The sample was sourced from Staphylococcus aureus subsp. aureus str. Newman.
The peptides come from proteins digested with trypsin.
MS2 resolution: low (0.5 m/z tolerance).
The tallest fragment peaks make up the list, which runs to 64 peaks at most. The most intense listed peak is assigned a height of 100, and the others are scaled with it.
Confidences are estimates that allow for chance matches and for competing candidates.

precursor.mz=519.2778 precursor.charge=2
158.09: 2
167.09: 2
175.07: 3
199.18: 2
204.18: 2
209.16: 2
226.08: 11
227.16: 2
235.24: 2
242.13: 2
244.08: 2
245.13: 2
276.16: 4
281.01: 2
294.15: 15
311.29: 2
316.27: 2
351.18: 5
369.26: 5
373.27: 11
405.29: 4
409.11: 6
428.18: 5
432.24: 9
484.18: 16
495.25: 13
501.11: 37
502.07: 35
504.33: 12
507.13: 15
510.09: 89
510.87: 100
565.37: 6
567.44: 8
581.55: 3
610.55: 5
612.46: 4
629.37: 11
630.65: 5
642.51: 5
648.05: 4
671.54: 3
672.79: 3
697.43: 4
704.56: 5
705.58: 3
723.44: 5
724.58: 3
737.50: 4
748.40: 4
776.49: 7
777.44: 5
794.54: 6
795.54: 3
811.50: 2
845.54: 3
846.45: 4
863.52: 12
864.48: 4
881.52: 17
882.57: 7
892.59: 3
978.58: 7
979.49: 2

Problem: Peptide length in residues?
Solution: Residue count: 9.

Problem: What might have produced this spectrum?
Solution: RSALSNFSR
Certainty: 99%
Lower-ranked matches: none

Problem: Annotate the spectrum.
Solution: 510.09 prec-H2O^2; 881.52 y_8; 863.52 b_8; 629.37 b_6; 226.08 b_2-H2O; 432.24 b_8^2 or y_8-H2O^2; 882.57 y_8 M+1; 794.54 y_7; 723.44 y_6; 846.45 b_8-NH3; 612.46 b_6-NH3; 845.54 b_8-H2O; 795.54 y_7 M+1; 175.07 y_1; 724.58 y_6 M+1; 245.13 y_2-NH3; 158.09 y_1-NH3

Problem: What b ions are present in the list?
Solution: b6 and b8.